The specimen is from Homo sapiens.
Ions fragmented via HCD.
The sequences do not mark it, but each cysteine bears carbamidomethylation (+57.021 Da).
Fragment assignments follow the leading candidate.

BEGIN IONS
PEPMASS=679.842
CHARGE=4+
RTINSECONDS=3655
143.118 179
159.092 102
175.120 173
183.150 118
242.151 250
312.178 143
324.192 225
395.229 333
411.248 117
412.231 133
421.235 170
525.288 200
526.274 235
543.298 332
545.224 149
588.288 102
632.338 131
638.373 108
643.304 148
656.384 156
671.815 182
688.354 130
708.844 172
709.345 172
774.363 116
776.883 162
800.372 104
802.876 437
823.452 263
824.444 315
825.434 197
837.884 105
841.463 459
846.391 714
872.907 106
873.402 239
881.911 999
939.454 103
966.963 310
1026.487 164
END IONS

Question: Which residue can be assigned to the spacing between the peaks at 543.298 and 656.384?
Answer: Difference 113.086, in line with leucine or isoleucine (L/I) (residue mass 113.084).

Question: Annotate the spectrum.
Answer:
ion	m/z
y1	175.12
b2	242.15
y2	312.18
b3-NH3	324.19
b4-NH3	395.23
y3	411.25
b5-H2O	525.29
b5-NH3	526.27
b5	543.30
b6-H2O	638.37
y10-NH3++	643.30
b6	656.38
y5	688.35
y11++	708.84
y11++ 13C	709.35
y12++	774.36
y13++	802.88
b8-H2O	823.45
b8-NH3	824.44
y14-NH3++	837.88
b8	841.46
y14++	846.39
y15-H2O++	872.91
y15-NH3++	873.40
y15++	881.91
y7	939.45
y17++	966.96
y8	1026.49

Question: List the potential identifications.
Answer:
#1 QLVAMLQGIASGMNYLSNHNYVHR - near certain, 99%

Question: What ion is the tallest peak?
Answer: m/z 881.911 is y15++: the last 15 residues (ASGMNYLSNHNYVHR), charge 2+.

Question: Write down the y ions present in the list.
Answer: y1, y2, y3, y5, y7, y8, y11, y12, y13, y14, y15 and y17.

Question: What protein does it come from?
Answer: Ephrin type-A receptor 1 (EPHA1, P21709), residues 725 to 748.